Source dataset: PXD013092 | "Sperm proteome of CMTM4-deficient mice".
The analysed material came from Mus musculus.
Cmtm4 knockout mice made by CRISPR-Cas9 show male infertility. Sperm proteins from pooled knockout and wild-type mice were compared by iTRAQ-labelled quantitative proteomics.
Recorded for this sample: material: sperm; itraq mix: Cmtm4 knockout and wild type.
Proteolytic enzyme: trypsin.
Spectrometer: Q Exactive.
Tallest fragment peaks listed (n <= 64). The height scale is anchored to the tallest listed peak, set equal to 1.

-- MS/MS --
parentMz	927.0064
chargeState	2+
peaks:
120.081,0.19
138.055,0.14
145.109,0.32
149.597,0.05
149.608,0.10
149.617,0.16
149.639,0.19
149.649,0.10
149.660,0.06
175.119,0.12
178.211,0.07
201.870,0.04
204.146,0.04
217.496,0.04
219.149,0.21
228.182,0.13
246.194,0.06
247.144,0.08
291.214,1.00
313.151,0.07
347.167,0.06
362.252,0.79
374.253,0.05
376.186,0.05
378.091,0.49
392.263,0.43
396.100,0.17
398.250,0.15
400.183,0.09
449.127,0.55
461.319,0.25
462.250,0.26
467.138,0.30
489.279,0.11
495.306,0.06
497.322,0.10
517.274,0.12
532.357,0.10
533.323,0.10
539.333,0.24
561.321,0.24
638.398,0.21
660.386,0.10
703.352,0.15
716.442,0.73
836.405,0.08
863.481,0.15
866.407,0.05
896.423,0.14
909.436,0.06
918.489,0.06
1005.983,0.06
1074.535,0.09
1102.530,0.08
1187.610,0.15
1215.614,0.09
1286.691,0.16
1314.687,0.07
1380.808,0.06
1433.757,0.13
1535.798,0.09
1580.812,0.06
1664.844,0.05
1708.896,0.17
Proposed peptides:
- VFEGNRPTNSIVFTK(itraq4) (99%)
Modified residues: an iTRAQ 4-plex tag on K15
Calculated monoisotopic mass: 1851.9965 Da
Precursor error: +1.0 ppm
Bonds covered: 8 of 14
Protein's organism: Mus musculus
Precursor neutral mass: 1851.998 Da
Explained peaks: [(120.081, "imm(F)"), (145.109, "cleaved tag"), (219.149, "a2"), (247.144, "b2"), (291.214, "y1"), (313.151, "internal-PTN"), (374.253, "y2-H2O"), (376.186, "b3"), (392.263, "y2"), (400.183, "internal-PTNS"), (539.333, "y3"), (638.398, "y4"), (703.352, "b6"), (918.489, "parent-NH3^2+"), (1074.535, "a10"), (1102.530, "b10"), (1187.610, "a11"), (1215.614, "b11"), (1286.691, "a12"), (1314.687, "b12")]